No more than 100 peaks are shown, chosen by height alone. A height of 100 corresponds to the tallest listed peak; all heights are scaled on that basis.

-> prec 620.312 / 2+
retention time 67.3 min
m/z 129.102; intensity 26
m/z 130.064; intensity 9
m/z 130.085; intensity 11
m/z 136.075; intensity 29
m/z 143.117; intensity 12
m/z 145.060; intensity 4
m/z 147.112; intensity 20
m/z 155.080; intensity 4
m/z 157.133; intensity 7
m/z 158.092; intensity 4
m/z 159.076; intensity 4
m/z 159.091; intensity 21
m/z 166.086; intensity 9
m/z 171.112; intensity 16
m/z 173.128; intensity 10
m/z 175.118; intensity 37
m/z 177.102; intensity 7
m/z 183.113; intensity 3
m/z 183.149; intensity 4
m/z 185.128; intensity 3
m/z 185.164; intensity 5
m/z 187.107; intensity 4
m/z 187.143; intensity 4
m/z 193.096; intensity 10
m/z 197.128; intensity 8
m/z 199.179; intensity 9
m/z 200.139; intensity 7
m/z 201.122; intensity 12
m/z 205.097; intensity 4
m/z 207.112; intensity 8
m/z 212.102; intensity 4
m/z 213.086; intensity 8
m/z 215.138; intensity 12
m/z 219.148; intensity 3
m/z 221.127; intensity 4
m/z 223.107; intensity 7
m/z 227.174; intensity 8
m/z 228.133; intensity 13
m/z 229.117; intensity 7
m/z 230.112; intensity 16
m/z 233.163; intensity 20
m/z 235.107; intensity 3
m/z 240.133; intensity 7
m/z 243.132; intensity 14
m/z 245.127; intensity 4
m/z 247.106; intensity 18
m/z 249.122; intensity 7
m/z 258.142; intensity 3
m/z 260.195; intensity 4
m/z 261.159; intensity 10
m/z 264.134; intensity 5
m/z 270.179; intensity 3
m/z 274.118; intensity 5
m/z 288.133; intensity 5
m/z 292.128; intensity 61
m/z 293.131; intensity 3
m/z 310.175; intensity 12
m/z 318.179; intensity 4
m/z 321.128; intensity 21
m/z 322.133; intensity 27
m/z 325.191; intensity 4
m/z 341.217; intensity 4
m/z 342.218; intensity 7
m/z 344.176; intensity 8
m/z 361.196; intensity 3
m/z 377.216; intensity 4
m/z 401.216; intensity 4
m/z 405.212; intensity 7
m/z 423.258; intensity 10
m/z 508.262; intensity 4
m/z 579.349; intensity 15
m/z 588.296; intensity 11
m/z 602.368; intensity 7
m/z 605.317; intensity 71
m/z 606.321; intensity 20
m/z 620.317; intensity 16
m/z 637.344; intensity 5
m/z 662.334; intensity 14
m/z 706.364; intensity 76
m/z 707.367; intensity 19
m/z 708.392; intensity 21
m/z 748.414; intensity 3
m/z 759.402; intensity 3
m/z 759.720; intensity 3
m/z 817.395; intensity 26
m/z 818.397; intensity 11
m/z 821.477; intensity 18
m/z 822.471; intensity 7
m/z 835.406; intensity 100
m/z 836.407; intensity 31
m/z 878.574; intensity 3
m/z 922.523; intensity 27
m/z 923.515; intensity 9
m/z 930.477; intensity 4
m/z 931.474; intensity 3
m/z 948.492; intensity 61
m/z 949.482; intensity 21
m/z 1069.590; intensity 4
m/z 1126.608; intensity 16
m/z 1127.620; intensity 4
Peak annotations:
* 175.118 = y1
* 361.196 = y2
* 508.262 = y3
* 605.317 = y4
* 706.364 = y5
* 835.406 = y6
* 948.492 = y7
* 145.060 = b2
* 292.128 = b3
* 405.212 = b4
* 158.092 = y1-NH3
* 588.296 = y4-NH3
* 817.395 = y6-H2O
* 930.477 = y7-H2O
* 274.118 = b3-H2O
* 264.134 = a3
* 377.216 = a4
* 177.102 = int GF-CO
* 205.097 = int GF
* 215.138 = int LE-CO
* 233.163 = int FL-CO
* 243.132 = int LE
* 245.127 = int PF
* 261.159 = int FL
* 159.091 = imm(W)
* 293.131 = b3 isotope
* 606.321 = y4 isotope
* 707.367 = y5 isotope
* 818.397 = y6-H2O isotope
* 836.407 = y6 isotope
* 931.474 = y7-H2O isotope
First choice: SGFLETPFWR
Conf.: confident, 99%
Chemical formula: C60H82N14O15
Monoisotopic mass: 1238.6084 Da
Intensity explained: 50%
Backbone bonds with an ion: 8 of 9
Taxon: Phaeodactylum tricornutum
Neutral mass: 1238.609 Da
Probable second peptide in the scan: LGFTLEGVLYK, 2+, precursor 620.35. Ions: y1 147.112, b2 171.112, y2 310.175, b3 318.179, y3 423.258, y5 579.349, y6 708.392, y7 821.477, y8 922.523, y9 1069.590, y10 1126.608

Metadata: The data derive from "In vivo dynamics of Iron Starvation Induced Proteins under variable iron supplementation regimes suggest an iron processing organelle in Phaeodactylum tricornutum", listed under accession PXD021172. The biological source of the sample is Phaeodactylum tricornutum. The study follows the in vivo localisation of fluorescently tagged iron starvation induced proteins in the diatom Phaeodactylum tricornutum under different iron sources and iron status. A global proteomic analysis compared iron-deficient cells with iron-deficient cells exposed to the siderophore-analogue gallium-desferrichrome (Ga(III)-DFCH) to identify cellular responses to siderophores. Recorded for this sample: material: cells. Proteins were digested with trypsin. The experiment used Q Exactive Plus as its mass spectrometer.